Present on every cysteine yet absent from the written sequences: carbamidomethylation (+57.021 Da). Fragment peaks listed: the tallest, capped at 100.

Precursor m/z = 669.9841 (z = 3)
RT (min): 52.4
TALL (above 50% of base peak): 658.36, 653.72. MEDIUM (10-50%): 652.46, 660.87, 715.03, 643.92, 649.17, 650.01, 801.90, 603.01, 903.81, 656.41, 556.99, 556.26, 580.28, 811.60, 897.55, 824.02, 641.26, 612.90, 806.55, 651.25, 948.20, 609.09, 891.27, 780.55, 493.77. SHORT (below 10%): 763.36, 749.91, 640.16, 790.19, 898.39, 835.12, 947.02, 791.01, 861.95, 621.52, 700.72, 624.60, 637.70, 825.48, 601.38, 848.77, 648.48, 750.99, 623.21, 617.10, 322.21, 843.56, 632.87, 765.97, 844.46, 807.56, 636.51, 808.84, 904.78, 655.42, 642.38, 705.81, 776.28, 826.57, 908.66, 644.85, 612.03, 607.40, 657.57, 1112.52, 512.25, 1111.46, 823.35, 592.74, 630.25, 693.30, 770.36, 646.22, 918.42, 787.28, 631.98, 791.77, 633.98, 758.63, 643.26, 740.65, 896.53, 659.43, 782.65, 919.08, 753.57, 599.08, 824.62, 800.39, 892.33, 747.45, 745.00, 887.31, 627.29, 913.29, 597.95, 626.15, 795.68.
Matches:
- QAEEAEEQANTNLSK[+43.0058]FR | 0.90
Modifications: carbamylation on K15
Molecular formula: C82H130N26O33
Calculated mass: 2006.9294 Da
Precursor error: +0.6 ppm
Backbone bonds with an ion: 6 of 16
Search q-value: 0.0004
Stretches of unproven order: Q1-E7, Q8-A9, N10-T11, S14-K15, F16-R17
Assigned peaks: y2 (322.21) | b9++ (493.77) | y4 (580.28) | b11++ (601.38) | b6-H2O (640.16) | b6-NH3 (641.26) | b6-NH3 isotope (642.38) | b6 or b12++ (658.36) | y5 (693.30) | b13++ (715.03) | b7 (787.28) | b15-H2O++ (835.12)

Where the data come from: The analysed material came from Mus musculus. Conditions of this sample: strain: C57BL/6J; material: soleus muscle; treatment: hypergravity. Enzyme: trypsin. Spectra were acquired on LTQ Orbitrap Elite. Fragment m/z values are accurate only to about 0.5.